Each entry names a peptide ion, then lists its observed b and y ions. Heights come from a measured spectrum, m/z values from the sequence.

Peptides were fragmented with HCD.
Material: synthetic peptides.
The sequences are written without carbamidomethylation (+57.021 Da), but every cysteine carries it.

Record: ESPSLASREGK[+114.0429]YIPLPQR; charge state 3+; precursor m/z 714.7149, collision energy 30
(175.119 3) <y_1>, (217.082 4) <b_2>, (305.687 7) <y_5^2+>, (362.229 1) <y_6^2+>, (400.230 11) <y_3>,
(513.314 2) <y_4>, (585.288 1) <b_6>, (593.341 2) <y_9^2+>, (610.367 100) <y_5>, (710.347 1) <b_12^2+>,
(723.451 8) <y_6>, (735.912 3) <y_11^2+>, (766.889 1) <b_13^2+>, (779.428 17) <y_12^2+>, (814.947 41) <y_13^2+>,
(871.489 18) <y_14^2+>, (886.515 8) <y_7>, (915.005 27) <y_15^2+>, (920.484 3) <b_16^2+>, (963.531 29) <y_16^2+>,
(1014.485 2) <b_10>

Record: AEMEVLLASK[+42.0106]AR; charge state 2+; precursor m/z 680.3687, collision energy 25
(175.119 7) <y_1>, (201.087 19) <b_2>, (246.156 13) <y_2>, (332.127 10) <b_3>, (416.262 19) <y_3>,
(461.170 31) <b_4>, (503.294 63) <y_4>, (560.238 34) <b_5>, (574.331 100) <y_5>, (580.329 8) <y_10^2+>,
(673.323 34) <b_6>, (687.415 90) <y_6>, (786.407 20) <b_7>, (800.499 96) <y_7>, (857.444 12) <b_8>,
(899.567 37) <y_8>, (944.476 3) <b_9>, (1028.610 20) <y_9>, (1114.581 1) <b_10>, (1159.650 12) <y_10>,
(1185.618 1) <b_11>

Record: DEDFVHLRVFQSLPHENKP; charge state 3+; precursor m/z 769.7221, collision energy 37
(116.071 25) <y_1>, (244.166 8) <y_2>, (245.077 59) <b_2>, (358.208 3) <y_3>, (360.104 100) <b_3>,
(487.251 4) <y_4>, (506.746 17) <b_8^2+>, (507.172 16) <b_4>, (556.280 7) <b_9^2+>, (624.310 5) <y_5>,
(629.814 4) <b_10^2+>, (693.844 14) <b_11^2+>, (721.363 18) <y_6>, (737.360 19) <b_12^2+>, (743.299 7) <b_6>,
(834.447 4) <y_7>, (851.463 7) <y_14^2+>, (856.384 3) <b_7>, (910.958 5) <b_15^2+>, (921.479 3) <y_8>,
(974.531 4) <y_16^2+>, (975.479 3) <b_16^2+>, (1012.485 3) <b_8>, (1032.045 3) <y_17^2+>, (1111.553 4) <b_9>,
(1258.621 2) <b_10>, (1473.712 3) <b_12>, (1586.796 6) <b_13>

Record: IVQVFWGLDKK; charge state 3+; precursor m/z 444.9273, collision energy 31
(138.108 3) <y_2^2+>, (147.113 17) <y_1>, (213.160 38) <b_2>, (252.163 2) <y_4^2+>, (275.208 60) <y_2>,
(280.674 4) <y_5^2+>, (341.218 42) <b_3>, (373.713 12) <y_6^2+>, (390.235 19) <y_3>, (440.287 14) <b_4>,
(447.248 20) <y_7^2+>, (496.782 8) <y_8^2+>, (503.319 11) <y_4>, (560.340 100) <y_5>, (560.811 15) <y_9^2+>,
(610.345 21) <y_10^2+>, (746.420 62) <y_6>, (830.456 2) <b_7>, (893.488 69) <y_7>, (992.556 37) <y_8>,
(1120.615 2) <y_9>